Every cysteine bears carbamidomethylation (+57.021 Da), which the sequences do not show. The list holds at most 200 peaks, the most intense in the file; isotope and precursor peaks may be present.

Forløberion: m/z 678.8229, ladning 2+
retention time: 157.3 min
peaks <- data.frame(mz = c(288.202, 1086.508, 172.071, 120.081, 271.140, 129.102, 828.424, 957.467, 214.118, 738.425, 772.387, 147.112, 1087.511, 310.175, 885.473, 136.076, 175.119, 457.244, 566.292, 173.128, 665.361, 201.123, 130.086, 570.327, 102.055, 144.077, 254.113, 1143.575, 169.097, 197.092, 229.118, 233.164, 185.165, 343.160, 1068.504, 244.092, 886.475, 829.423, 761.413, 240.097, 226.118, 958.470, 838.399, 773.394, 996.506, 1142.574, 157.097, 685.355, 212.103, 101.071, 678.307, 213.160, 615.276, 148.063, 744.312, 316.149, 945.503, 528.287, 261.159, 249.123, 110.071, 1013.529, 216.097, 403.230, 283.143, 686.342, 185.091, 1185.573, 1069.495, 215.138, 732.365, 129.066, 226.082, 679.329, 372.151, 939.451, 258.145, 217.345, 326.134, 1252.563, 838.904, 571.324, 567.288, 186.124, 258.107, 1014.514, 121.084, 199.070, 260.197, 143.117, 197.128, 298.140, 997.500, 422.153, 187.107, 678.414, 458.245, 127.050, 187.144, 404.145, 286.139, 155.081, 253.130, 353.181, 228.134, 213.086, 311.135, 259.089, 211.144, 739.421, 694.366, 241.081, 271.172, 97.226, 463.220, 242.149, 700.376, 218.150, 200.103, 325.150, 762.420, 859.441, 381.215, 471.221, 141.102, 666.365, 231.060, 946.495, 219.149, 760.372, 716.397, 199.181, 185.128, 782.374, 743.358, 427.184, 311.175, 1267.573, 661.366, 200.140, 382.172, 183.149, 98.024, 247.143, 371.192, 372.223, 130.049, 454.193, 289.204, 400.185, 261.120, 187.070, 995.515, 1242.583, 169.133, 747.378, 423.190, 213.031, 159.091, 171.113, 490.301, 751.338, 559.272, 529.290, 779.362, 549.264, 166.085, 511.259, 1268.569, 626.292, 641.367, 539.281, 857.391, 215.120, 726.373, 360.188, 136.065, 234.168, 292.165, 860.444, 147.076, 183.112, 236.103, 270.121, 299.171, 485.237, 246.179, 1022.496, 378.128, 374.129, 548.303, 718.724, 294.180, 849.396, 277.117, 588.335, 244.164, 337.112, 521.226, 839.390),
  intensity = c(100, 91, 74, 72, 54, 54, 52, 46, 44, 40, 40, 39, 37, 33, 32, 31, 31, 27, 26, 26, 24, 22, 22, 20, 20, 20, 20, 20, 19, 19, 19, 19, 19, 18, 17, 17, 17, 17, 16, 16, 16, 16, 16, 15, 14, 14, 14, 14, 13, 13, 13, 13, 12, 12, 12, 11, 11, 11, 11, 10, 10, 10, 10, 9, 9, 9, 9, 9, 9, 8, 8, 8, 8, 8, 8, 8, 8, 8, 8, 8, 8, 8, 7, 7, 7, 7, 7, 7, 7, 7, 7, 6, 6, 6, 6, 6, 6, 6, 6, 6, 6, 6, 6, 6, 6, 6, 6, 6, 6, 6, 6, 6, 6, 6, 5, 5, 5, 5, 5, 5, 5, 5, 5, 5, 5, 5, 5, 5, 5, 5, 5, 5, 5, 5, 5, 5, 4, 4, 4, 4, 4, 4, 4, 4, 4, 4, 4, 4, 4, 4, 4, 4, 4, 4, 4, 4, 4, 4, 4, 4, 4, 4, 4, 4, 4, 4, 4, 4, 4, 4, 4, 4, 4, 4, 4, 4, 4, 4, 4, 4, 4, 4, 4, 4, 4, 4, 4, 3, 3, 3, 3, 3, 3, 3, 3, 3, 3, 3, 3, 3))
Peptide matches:
- NGVEEYVYDLR (prob. 0.99)
PTMs: none; Formula: C60H89N15O21; Calculated mass: 1355.6357 Da; Precursor mass error: -3.3 ppm; Backbone bonds with an ion: 9 of 10; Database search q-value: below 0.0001; Protein match: Heat shock 70 kDa protein 4L (hspa4l, X1WBR5); Order taken from the database: N1-G2
Fragment ions:
* 102.055 = imm E
* 136.076 = imm Y
* 144.077 = a2+
* 172.071 = b2+
* 175.119 = y1+
* 253.130 = b3-H2O+
* 254.113 = b3-NH3+
* 271.140 = b3+
* 286.139 = internal GVE
* 288.202 = y2+
* 289.204 = y2+ isotope
* 382.172 = b4-H2O+
* 400.185 = b4+
* 403.230 = y3+
* 404.145 = internal EEY-H2O
* 422.153 = internal EEY
* 521.226 = internal VEEY
* 549.264 = y4-NH3+
* 566.292 = y4+
* 665.361 = y5+
* 666.365 = y5+ isotope
* 828.424 = y6+
* 829.423 = y6+ isotope
* 939.451 = y7-H2O+
* 957.467 = y7+
* 958.470 = y7+ isotope
* 1068.504 = y8-H2O+
* 1086.508 = y8+
* 1087.511 = y8+ isotope
* 1185.573 = y9+

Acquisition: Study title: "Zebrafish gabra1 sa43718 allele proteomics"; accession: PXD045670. The analysed material came from Danio rerio. TCA precipitation, PreOmics iST tryptic digestion, C18 nanoLC (180 min gradient), Q Exactive Plus DDA top10 positive mode, label-free spectral counts. The sample: material: whole brain homogenate. Peptides were produced with trypsin as the protease.